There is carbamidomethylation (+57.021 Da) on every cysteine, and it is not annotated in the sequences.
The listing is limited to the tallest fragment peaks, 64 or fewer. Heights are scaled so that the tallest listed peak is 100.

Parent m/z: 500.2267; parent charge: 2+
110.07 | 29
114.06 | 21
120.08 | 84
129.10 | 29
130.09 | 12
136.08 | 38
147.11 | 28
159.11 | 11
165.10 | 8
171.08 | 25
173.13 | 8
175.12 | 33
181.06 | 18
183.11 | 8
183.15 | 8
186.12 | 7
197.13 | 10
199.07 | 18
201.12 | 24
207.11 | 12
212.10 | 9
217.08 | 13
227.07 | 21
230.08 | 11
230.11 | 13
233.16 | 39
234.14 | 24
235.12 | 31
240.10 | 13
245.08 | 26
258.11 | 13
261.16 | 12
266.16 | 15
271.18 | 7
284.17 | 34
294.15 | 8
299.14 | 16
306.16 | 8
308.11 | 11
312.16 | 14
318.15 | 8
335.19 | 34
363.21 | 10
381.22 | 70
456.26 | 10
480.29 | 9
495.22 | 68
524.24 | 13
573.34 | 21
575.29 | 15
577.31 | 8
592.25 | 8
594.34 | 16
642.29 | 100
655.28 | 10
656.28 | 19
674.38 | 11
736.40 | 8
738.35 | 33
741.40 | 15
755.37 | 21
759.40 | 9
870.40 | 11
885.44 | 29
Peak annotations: 120.08 = immonium F, 129.10 = y(1)-H2O, 130.09 = y(1)-NH3, 147.11 = y(1), 217.08 = a(2), 227.07 = b(2)-H2O, 234.14 = y(2), 245.08 = b(2), 335.19 = y(3), 495.22 = y(4), 642.29 = y(5), 738.35 = y(6)-NH3, 755.37 = y(6), 870.40 = y(7)
Shortlist:
1. EDIFCTSK: 0.99
Chemical formula: C42H66N10O16S
Precursor mass error: +0.9 ppm
Explained intensity: 38%
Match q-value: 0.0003
Stretches of unproven order: none

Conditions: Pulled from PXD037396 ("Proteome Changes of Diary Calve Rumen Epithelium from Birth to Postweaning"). The sample originates from Bos taurus. Conditions of this sample: strain: Holstein; material: rumen epithelium. The sample was digested using trypsin. Instrument used: Q Exactive HF. Fragmentation used: HCD.